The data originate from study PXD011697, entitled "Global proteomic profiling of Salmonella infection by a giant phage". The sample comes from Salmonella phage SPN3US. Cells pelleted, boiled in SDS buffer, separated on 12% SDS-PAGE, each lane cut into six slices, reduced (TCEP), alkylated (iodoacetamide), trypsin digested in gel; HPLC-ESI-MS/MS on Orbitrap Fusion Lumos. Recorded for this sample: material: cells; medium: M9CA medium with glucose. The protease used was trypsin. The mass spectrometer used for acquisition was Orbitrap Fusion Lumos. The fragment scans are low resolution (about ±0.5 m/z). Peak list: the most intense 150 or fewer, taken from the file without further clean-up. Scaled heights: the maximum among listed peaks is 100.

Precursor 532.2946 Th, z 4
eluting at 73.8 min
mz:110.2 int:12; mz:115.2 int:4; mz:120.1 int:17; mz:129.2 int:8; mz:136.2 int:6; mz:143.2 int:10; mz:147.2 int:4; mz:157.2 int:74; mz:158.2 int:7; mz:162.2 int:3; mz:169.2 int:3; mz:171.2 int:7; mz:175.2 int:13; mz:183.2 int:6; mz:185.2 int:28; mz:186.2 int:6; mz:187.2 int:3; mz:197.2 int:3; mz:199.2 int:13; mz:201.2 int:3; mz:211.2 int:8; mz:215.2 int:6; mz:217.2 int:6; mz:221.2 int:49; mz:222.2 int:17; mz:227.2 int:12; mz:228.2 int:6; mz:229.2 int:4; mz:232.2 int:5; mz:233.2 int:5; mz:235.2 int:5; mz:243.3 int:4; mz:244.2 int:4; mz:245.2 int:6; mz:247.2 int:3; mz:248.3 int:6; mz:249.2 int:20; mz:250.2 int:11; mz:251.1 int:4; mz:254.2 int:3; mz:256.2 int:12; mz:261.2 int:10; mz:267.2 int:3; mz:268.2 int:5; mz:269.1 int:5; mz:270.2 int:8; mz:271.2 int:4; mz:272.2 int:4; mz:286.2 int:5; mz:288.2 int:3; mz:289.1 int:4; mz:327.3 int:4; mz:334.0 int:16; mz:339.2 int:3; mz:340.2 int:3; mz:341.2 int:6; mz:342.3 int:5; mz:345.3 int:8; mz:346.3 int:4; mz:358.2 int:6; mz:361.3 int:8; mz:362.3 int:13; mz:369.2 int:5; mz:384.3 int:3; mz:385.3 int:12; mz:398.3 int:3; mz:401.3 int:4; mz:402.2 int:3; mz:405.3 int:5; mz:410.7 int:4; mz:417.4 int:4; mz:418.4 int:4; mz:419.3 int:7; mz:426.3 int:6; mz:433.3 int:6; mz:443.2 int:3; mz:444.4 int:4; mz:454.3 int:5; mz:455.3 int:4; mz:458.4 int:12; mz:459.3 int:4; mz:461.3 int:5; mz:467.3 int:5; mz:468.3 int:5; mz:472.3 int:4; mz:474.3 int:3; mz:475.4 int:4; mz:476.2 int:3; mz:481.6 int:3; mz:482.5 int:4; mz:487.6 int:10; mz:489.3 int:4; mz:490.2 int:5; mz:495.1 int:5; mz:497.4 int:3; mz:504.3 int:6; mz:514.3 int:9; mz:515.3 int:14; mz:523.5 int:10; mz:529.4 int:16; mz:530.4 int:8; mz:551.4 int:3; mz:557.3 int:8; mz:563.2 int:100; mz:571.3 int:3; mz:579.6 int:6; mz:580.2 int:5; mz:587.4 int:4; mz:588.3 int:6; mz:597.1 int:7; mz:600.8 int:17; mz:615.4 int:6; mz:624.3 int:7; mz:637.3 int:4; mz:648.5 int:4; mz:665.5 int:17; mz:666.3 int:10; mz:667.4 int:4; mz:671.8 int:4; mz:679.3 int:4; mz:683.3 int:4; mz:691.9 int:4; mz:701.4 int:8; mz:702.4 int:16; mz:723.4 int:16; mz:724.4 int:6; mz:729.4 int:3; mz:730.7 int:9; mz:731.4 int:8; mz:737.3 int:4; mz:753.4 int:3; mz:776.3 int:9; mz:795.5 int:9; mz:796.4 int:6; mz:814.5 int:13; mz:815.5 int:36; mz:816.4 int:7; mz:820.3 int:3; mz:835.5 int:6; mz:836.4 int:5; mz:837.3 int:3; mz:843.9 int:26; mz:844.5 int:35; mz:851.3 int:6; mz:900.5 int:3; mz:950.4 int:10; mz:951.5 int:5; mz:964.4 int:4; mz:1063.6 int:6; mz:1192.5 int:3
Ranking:
#1 AIAALPEMHELNIGHAIIGR (99%)
Chemical formula: C94H156N28O26S
Monoisotopic mass: 2125.1466 Da
Matched intensity: 34%
Bond coverage: 13 of 19
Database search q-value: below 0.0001
Observed mass: 2125.149 Da
Order not shown by the fragments: A1-I2, E7-M8, H9-E10, L11-I13, G14-H15
Peaks accounted for: y1 (175.2), y2 (232.2), y3 (345.3), y4 (458.4), y5 (529.4), y7 (723.4), y7^2 (362.3), y12^2 (665.5), y14^2 (795.5), y15^2 (843.9), y15^3 (563.2), y16^3 (600.8), b2 (185.2), b3 (256.2), b10 (1063.6), b13^2 (702.4), a2 or y1-H2O (157.2), y6^2 or b7^2 (334.0), b10-H2O^2 or y10-H2O^2 (523.5), imm H (110.2), y4 isotope (459.3), y7 isotope (724.4)